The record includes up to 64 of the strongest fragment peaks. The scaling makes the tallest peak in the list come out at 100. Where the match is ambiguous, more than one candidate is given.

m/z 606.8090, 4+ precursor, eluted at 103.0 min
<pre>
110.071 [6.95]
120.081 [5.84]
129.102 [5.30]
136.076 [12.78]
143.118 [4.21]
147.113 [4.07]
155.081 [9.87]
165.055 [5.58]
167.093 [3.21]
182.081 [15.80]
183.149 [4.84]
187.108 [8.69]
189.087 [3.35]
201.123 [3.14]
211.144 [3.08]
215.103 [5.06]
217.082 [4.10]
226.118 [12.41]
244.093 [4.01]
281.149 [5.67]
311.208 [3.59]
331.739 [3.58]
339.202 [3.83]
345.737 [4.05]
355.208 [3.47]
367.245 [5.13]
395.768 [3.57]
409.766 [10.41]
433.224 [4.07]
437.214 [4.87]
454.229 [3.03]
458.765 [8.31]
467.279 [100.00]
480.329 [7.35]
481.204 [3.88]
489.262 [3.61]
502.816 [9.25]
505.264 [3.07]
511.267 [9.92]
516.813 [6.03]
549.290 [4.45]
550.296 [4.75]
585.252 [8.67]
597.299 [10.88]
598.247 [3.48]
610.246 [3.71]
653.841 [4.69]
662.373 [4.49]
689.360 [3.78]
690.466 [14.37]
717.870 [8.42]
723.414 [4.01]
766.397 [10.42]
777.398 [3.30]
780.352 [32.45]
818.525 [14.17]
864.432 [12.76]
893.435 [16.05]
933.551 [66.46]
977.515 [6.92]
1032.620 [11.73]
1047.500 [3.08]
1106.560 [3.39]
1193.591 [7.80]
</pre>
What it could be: {"AVEHLDDLPGALSELSDLH(cam)AHK": 0.80, "AVEHLDDLPGALSELSDLHAH(cam)K": 0.05}
The site of the modification is ambiguous.
Observed mass: 2423.207 Da
Peaks accounted for under the best match:
imm H	110.071
y1-H2O	129.102
a2	143.118
y1	147.113
internal PGA	226.118
internal LPGA	339.202
y3	355.208
b4	437.214
internal HLDD	481.204
y8^2+	489.262
y14^3+	511.267
y4	549.290
b5	550.296
y10^2+	597.299
y11^2+	653.841
y5	662.373
y12^2+	689.360
y13^2+	717.870
y14^2+	766.397
y6	777.398
b7	780.352
y7	864.432
b8	893.435
y8	977.515
b10	1047.500
y9	1106.560
y10	1193.591

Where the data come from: The biological material was derived from Bos taurus. Limited proteolysis coupled to mass spectrometry (LiP-MS) was used to map structural changes in the rod cyclic nucleotide-gated channel when it binds calmodulin, directly in native bovine rod outer segment membranes. Membrane suspensions were incubated with increasing amounts of calmodulin (0-3 ug) and briefly digested with proteinase K (LiP), or mock-treated with water as trypsin-only controls, in quadruplicates. Conditions of this sample: material: rod outer segment membranes. The protease here was trypsin. Setup: Orbitrap Exploris 480, HCD.